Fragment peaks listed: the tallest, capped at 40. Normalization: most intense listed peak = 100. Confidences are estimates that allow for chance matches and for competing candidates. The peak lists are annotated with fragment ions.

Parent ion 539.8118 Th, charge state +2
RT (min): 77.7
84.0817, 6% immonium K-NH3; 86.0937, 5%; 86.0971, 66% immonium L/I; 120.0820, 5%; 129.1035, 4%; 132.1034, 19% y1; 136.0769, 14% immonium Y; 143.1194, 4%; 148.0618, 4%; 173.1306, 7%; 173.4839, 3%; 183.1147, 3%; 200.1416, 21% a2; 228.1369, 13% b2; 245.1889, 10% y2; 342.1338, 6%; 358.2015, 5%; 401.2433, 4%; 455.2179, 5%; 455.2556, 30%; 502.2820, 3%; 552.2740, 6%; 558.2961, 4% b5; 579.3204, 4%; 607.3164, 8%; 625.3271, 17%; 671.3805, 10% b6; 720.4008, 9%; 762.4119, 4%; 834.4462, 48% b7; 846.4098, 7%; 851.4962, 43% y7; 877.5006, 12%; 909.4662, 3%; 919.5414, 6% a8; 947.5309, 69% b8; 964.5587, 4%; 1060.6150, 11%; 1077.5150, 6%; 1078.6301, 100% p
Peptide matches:
- NLSKDLYLI	secure
Modified residues: none
Elemental formula: C50H83N11O15
Calculated mass: 1077.6070 Da
Precursor mass error: +1.9 ppm
Bond coverage: 5 of 8
Protein: La-related protein 4 (LARP4, Q71RC2)
Protein positions: 135-143
Species: Homo sapiens
Residues whose order the peaks leave open: N1-L2, S3-D5

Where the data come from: Origin (species): Homo sapiens. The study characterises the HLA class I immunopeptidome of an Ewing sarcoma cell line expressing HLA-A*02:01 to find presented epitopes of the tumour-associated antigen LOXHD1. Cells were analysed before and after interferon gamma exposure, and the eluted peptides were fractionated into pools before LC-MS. The sample: run type: fraction series; strain: SK-N-MC expressing HLA-A*02:01; material: cells; health: Ewing sarcoma; treatment: untreated; extract: HLA class I peptides (bb7.2 immunoprecipitation); fraction: 10. Enzyme: none (no digestion step). The experiment used Orbitrap Fusion as its mass spectrometer.